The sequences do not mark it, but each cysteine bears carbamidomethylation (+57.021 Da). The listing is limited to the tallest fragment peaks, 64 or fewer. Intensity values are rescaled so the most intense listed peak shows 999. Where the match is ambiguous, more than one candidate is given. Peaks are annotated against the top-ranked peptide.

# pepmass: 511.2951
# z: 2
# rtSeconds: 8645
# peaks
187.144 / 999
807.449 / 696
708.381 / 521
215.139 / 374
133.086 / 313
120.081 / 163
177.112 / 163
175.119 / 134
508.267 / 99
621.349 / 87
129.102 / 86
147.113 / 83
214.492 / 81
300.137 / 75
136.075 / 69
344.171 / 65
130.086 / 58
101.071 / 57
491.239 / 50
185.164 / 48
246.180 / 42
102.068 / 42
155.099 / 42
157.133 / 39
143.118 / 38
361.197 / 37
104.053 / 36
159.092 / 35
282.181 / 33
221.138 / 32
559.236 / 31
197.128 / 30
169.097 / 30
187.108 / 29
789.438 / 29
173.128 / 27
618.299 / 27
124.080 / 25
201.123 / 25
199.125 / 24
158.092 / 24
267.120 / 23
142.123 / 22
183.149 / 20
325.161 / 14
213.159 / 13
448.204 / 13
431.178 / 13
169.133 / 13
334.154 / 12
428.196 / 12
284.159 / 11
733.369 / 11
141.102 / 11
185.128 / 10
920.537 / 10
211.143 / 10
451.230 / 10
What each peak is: 120.081 (imm. F), 158.092 (y1-17), 159.092 (imm. W), 169.097 (int. VS-18), 173.128 (int. SL-28), 175.119 (y1), 185.164 (int. LV-28), 187.108 (int. VS), 187.144 (a2), 197.128 (b2-18), 201.123 (int. SL), 213.159 (int. LV), 215.139 (b2), 334.154 (int. FW), 344.171 (y2-17), 361.197 (y2), 491.239 (y3-17), 508.267 (y3), 621.349 (y4), 708.381 (y5), 789.438 (y6-18), 807.449 (y6), 920.537 (y7)
Best candidate: TLVSLFWR
Probability: 0.99
Molecular formula: C50H76N12O11
Backbone bonds with an ion: 7 of 7

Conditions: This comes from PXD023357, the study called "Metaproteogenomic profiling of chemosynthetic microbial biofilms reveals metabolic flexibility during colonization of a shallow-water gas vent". The sample: organism: microbial mat metagenome (Epsilon- and Gammaproteobacteria); material: filamentous microbial biofilm; setting: shallow-water marine gas vent, about 3 m depth; extract: total protein, Laemmli buffer and urea, in-gel trypsin digest; method: label-free nanoLC-MS/MS, C18, Q Exactive HF, data-dependent acquisition. Proteins were digested with trypsin.